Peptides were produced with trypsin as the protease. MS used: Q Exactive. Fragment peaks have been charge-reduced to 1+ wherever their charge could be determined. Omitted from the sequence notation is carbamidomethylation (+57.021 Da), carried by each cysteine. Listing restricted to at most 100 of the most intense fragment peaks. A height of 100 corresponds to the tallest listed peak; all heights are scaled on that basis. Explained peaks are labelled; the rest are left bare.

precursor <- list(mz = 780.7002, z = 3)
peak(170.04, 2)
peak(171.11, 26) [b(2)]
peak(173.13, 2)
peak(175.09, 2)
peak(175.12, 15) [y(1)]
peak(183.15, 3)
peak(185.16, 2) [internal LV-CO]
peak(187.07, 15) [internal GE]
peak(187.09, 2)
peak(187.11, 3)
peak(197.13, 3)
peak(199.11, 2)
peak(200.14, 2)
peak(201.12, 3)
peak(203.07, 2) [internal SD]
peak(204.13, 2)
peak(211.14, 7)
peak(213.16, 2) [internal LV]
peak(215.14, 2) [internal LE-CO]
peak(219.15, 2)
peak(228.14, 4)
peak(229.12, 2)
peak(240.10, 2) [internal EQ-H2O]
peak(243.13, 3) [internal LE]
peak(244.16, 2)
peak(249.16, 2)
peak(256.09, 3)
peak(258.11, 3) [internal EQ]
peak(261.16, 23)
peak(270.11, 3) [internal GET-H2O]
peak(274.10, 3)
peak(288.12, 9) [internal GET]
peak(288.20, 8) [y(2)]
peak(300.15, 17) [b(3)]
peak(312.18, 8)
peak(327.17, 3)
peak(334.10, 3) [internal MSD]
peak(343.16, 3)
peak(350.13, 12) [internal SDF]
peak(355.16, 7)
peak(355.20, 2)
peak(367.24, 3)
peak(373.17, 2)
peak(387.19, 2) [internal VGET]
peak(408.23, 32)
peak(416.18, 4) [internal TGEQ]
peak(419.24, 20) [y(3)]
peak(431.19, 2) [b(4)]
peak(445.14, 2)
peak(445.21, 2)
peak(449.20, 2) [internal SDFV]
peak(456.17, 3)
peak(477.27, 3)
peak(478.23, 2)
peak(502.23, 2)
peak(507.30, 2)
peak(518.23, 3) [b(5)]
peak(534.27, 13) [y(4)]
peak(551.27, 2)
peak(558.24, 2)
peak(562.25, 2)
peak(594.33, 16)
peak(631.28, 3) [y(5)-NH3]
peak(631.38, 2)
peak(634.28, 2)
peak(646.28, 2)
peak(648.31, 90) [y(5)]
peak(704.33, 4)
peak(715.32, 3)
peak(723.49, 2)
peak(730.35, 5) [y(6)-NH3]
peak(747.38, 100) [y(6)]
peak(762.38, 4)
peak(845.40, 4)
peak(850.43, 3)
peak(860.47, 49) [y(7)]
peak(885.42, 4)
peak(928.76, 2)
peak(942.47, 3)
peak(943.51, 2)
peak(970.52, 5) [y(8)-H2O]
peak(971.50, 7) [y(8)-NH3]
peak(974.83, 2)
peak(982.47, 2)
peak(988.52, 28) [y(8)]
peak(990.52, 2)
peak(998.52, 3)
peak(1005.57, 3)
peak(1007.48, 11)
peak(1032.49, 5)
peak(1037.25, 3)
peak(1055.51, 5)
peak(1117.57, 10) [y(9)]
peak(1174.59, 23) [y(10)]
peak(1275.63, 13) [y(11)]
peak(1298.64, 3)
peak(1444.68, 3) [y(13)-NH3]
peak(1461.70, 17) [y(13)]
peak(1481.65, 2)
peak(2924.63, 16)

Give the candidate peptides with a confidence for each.
GLEMSDFVGETGEQLVNDMLR
Posterior probability: 99%
Next best: none

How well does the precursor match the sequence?
With a calculated m/z of 780.6997, the error comes to +0.6 ppm.

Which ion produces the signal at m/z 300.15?
That peak, m/z 300.15, is b(3): the first 3 residues (GLE), charge 1+.

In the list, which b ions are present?
b2, b3, b4 and b5.

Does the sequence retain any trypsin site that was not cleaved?
None.